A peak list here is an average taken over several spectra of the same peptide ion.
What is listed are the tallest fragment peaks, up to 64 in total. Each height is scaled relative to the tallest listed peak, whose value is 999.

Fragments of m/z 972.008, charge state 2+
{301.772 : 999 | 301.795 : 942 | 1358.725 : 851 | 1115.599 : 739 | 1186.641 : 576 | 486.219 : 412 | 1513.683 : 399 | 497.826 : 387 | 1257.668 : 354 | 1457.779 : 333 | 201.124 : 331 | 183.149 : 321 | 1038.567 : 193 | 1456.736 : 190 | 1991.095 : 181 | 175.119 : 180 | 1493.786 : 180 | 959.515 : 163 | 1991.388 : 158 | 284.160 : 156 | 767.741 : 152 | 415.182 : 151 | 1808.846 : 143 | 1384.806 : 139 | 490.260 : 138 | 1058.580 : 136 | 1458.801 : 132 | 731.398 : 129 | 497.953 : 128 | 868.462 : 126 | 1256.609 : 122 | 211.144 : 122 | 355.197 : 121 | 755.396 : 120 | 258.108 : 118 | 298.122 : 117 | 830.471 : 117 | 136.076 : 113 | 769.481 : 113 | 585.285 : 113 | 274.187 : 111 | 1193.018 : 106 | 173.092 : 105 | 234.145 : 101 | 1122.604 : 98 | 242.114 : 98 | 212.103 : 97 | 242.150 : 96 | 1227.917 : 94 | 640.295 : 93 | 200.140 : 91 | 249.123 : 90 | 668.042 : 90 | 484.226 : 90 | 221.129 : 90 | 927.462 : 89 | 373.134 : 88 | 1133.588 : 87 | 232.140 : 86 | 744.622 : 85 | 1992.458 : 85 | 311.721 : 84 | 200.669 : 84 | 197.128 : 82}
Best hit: DIADAVTAAGVEVAK[+42.0106]SEVR
Match confidence: almost certain
Lower-ranked matches: none found
Theoretical neutral mass: 1942.0007 Da; Matched intensity: 40%; Backbone bonds with an ion: 13 of 18; Organism: Escherichia coli; Residues the ladder does not order: D1-D4, A14-K15, S16-E17
Assigned peaks:
175.119  y1
274.187  y2
490.260  y4
731.398  y6
830.471  y7
959.515  y8
1058.580  y9
1115.599  y10
1186.641  y11
1257.668  y12
1358.725  y13
1457.779  y14
415.182  b4
486.219  b5
585.285  b6
201.124  a2
258.108  internal ADA
1458.801  y14 isotope

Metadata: The sample material stems from Escherichia coli. The experiment used HCD for fragmentation.